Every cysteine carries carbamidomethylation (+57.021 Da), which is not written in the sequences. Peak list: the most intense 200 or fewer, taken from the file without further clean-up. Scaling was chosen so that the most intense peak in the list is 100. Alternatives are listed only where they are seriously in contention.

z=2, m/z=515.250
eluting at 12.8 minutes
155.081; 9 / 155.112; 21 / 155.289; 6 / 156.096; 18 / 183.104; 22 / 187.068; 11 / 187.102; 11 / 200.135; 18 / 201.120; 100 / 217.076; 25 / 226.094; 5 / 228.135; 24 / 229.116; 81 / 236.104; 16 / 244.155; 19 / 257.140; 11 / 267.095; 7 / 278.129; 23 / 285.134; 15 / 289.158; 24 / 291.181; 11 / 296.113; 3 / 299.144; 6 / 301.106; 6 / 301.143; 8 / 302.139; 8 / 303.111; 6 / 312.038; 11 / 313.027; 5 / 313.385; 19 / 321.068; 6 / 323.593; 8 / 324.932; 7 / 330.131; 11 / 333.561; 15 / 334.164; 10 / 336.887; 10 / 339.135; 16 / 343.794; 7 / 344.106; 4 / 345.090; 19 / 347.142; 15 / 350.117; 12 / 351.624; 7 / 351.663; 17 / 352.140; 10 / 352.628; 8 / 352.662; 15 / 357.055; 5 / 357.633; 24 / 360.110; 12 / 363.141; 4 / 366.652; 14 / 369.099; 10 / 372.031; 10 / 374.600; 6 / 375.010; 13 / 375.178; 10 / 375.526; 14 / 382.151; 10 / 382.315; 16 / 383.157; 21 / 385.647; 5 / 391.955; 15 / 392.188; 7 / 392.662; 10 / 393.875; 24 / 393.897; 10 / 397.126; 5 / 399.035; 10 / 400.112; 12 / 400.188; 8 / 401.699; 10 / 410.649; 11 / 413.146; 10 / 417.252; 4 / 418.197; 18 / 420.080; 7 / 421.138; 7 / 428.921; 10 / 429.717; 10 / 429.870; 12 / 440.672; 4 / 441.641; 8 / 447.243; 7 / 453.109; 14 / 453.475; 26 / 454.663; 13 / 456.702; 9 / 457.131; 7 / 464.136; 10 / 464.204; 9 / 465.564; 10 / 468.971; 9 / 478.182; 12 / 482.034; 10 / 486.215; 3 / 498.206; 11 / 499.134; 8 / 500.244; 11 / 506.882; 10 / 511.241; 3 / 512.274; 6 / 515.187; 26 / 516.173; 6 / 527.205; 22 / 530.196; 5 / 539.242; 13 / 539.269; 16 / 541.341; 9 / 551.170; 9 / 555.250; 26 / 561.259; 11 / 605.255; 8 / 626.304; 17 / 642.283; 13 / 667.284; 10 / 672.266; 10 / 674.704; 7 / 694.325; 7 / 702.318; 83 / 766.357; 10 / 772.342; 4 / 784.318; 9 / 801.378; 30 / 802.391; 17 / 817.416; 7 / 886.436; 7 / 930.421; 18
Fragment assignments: 201.120 (a2), 229.116 (b2), 278.129 (y4(2+)), 289.158 (y2), 351.663 (y5(2+)), 392.188 (y6-H2O(2+)), 400.188 (y3-H2O), 418.197 (y3), 456.702 (y7-H2O(2+)), 555.250 (y4), 702.318 (y5), 801.378 (y6), 802.391 (y6+i), 930.421 (y7)
Candidate: VEVFHENR
Certainty: confident, 99%
Could also be: nothing close
Modified residues: none; Intensity explained: 27%; Bonds covered: 6 of 7; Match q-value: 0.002; Order taken from the database: N7-R8

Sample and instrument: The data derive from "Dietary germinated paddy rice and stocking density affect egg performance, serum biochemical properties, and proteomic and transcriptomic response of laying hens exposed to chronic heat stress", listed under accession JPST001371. Sample source (organism): Gallus gallus. Peptides were produced with trypsin as the protease.